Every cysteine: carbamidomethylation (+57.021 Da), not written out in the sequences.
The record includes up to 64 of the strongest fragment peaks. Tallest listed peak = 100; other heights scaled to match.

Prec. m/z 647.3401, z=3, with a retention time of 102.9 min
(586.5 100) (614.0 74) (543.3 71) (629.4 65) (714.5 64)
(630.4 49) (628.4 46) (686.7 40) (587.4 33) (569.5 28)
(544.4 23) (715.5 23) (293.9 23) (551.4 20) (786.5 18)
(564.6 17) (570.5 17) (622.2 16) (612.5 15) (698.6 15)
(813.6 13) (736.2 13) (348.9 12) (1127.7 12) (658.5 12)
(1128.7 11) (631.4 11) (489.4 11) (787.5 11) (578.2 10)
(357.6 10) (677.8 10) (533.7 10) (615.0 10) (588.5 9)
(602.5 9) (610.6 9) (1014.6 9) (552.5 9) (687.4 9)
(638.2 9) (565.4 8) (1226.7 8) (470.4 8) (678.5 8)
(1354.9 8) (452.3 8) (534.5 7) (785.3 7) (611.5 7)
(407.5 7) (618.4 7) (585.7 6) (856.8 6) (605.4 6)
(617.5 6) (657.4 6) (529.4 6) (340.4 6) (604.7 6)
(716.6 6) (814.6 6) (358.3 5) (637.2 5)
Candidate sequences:
* RELLGLSDEGGPKSEGAPK: probable
Modifications: none
Monoisotopic mass: 1939.0011 Da
Share of listed intensity explained: 24%
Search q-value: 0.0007
Protein match: GTPase-activating Rap/Ran-GAP domain-like protein 3 (GARNL3, Q5VVW2)
Protein's organism: Homo sapiens
Neutral mass: 1938.998 Da
Order not fixed by the main ion series: R1-G5, L6-S7, D8-G11, P12-E15, G16-K19
Identified fragments:
(586.5 100)(y12²⁺) (614.0 74)(none) (543.3 71)(none) (629.4 65)(none) (714.5 64)(none)
(630.4 49)(none) (628.4 46)(none) (686.7 40)(y14²⁺) (587.4 33)(none) (569.5 28)(b5)
(544.4 23)(none) (715.5 23)(none) (293.9 23)(none) (551.4 20)(b5-H2O) (786.5 18)(none)
(564.6 17)(b11²⁺) (570.5 17)(none) (622.2 16)(none) (612.5 15)(none) (698.6 15)(y7-H2O)
(813.6 13)(y8) (736.2 13)(none) (348.9 12)(none) (1127.7 12)(b11) (658.5 12)(none)
(1128.7 11)(none) (631.4 11)(none) (489.4 11)(none) (787.5 11)(none) (578.2 10)(none)
(357.6 10)(none) (677.8 10)(none) (533.7 10)(none) (615.0 10)(none) (588.5 9)(none)
(602.5 9)(none) (610.6 9)(none) (1014.6 9)(none) (552.5 9)(b5-H2O+i) (687.4 9)(none)
(638.2 9)(none) (565.4 8)(none) (1226.7 8)(none) (470.4 8)(none) (678.5 8)(none)
(1354.9 8)(none) (452.3 8)(none) (534.5 7)(none) (785.3 7)(b15²⁺) (611.5 7)(none)
(407.5 7)(y8²⁺) (618.4 7)(none) (585.7 6)(none) (856.8 6)(none) (605.4 6)(none)
(617.5 6)(none) (657.4 6)(none) (529.4 6)(none) (340.4 6)(none) (604.7 6)(none)
(716.6 6)(none) (814.6 6)(y8+i) (358.3 5)(none) (637.2 5)(none)

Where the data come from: The sample was sourced from Homo sapiens. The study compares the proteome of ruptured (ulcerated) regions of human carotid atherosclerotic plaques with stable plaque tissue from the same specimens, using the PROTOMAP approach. Sample conditions: material: carotid atherosclerotic plaque tissue; clinical group: carotid atherosclerosis; method: SDS-PAGE in-gel tryptic digest, label-free LC-MS/MS; fraction: gel band 11. Protein digestion was performed with trypsin. Ion dissociation was performed by CID. Fragment masses are of low resolution, good to about 0.5 m/z.